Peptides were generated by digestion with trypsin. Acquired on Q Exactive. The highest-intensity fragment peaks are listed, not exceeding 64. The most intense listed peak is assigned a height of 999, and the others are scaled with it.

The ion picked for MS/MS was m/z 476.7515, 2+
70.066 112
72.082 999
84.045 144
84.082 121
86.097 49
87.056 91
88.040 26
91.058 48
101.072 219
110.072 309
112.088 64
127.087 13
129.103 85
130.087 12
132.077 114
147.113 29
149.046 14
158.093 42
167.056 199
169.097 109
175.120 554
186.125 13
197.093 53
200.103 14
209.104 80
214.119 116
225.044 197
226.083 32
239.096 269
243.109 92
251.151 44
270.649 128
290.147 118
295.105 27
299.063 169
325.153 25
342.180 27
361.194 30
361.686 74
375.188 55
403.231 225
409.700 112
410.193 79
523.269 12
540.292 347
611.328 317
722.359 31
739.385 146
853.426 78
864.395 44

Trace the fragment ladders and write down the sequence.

The precursor, m/z 476.7515 with charge state 2+, has neutral mass 951.488 Da.

y ladder as read from the C-terminus, with water plus a proton (19.018) as the base:
y1 175.120: +156.102 = R
y2 290.147: +115.027 = D
y3 403.231: +113.084 = L/I
y4 540.292: +137.061 = H
y5 611.328: +71.036 = A
y6 739.385: +128.057 = Q
y7 853.426: +114.041 = N
Gap between the last y ion and the whole peptide (MH+): 99.07 = V

b series, N-terminal end first, starting from the mass of a proton (1.007):
b2 214.119: +213.112 = tentatively G + R, or N + V, order unknown
b3 342.180: +128.061 = Q

Result: VNQAHLDR, 951.489 Da (calculated). Caveat: nothing in these steps tells L from I.

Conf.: high
Peak labels:
- 72.082: Imm-V
- 84.045: Imm-Q-NH3
- 86.097: Imm-L/I
- 87.056: Imm-N
- 88.040: Imm-D
- 101.072: Imm-Q
- 110.072: Imm-H
- 112.088: Imm-R-NH3
- 158.093: y1-NH3
- 175.120: y1
- 186.125: a2
- 197.093: b2-NH3
- 200.103: int. QA
- 209.104: int. AH
- 214.119: b2
- 243.109: int. NQ
- 251.151: int. HL
- 270.649: y4^2
- 290.147: y2
- 325.153: b3-NH3
- 342.180: b3
- 361.194: y6-H2O^2
- 361.686: y6-NH3^2
- 403.231: y3
- 523.269: y4-NH3
- 540.292: y4
- 611.328: y5
- 722.359: y6-NH3
- 739.385: y6
- 853.426: y7